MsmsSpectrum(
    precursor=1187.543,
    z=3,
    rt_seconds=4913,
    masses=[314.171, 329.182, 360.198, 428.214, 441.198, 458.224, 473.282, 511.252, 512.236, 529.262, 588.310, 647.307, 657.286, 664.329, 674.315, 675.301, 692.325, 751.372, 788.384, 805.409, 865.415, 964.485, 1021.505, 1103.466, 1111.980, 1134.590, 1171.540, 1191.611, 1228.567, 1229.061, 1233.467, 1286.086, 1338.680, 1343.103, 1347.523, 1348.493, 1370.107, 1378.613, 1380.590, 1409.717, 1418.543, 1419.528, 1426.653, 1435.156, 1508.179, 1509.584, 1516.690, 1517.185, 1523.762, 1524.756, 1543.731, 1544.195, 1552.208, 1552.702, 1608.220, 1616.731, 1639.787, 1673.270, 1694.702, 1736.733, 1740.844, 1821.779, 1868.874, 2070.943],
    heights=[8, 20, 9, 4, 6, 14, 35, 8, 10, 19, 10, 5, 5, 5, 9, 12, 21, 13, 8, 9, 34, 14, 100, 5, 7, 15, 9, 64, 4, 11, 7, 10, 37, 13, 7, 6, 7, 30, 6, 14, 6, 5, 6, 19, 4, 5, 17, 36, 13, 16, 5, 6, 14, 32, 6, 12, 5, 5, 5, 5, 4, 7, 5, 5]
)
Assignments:
ion	m/z
y4+	360.198
y5+ +L	473.282
y6+ +D	588.310
y7+ +Y	751.372
y8+ +N	865.415
y9+ +V	964.485
y10+ +G	1021.505
y10++	511.252
y11+ +I	1134.590
y12+ +G	1191.611
y13+ +F	1338.680
y14+ +A	1409.717
y15+ +N	1523.762
y18+ +ETD	1868.874
y20+ +SN[Deamidated]	2070.943
y22++ +RD	1171.540
y23++ +D	1229.061
y25++ +NN	1343.103
y26++ +A	1378.613
y27++ +I	1435.156
y28++ +Y	1516.690
y29++ +A	1552.208
y30++ +E	1616.731
y31++ +L	1673.270
b3+ +TNL	329.182
b4+ +E	458.224
b5+ +A	529.262
b6+ +Y	692.325
b7+ +I	805.409
b16+	1821.779
b20++	1111.980
y26-NH3++	1370.107
y27-NH3++	1426.653
y28-NH3++	1508.179
y30-NH3++	1608.220
b4-NH3+	441.198
b5-NH3+	512.236
b6-H2O+	674.315
b6-NH3+	675.301
b7-NH3+	788.384
b20-NH3++	1103.466
a6+	664.329
internal-LEA	314.171
internal-NLEA	428.214
y28++ iso1	1517.185
y15+ iso1	1524.756
y29++ iso1	1552.702
Proposed sequence: TNLEAYIANNDRDSN[Deamidated]ETDNAFGIGVNYDLGGAR (confidence 0.70); alternatively TNLEAYIANN[Deamidated]DRDSNETDNAFGIGVNYDLGGAR (confidence 0.10); alternatively TNLEAYIANNDRDSNETDN[Deamidated]AFGIGVNYDLGGAR (confidence 0.05)
The fragments leave the site open.
Taxon: Paracoccus denitrificans | Neutral mass: 3559.607 Da

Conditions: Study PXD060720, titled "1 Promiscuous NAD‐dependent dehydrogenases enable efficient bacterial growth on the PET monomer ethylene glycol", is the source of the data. Sample species: Paracoccus denitrificans SD1. Conditions of this sample: material: cells. The digest was prepared with trypsin. Mass spectrometer: Orbitrap Exploris 480. Fragmentation method: HCD.